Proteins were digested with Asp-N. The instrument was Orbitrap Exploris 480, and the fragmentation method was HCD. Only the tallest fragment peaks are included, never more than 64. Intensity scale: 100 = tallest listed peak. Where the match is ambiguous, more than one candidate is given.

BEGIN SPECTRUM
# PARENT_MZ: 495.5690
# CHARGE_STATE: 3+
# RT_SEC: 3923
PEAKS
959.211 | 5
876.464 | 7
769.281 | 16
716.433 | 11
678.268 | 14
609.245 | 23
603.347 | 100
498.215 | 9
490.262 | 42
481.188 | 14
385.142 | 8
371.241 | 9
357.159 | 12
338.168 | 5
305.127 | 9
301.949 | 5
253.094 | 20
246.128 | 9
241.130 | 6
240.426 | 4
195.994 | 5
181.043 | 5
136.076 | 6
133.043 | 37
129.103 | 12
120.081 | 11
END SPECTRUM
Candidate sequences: {"DHPMQC(cam)ILTRVD": "almost certain"}
Modified residues: carbamidomethylation on C6
Precursor error: -4.0 ppm
Bond coverage: 6 of 11
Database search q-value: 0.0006
Observed mass: 1483.685 Da
Residues whose order the peaks leave open: D1-H2, P3-M4, T9-D12
Fragment matches:
y5 603.347
y4 490.262
Imm-C(cam) 133.043
b5 609.245
b2 253.094
b6 769.281
b4 481.188
int PMQ 357.159
y6 716.433
int LTR 371.241
b5++ 305.127
b6++ 385.142
y7 876.464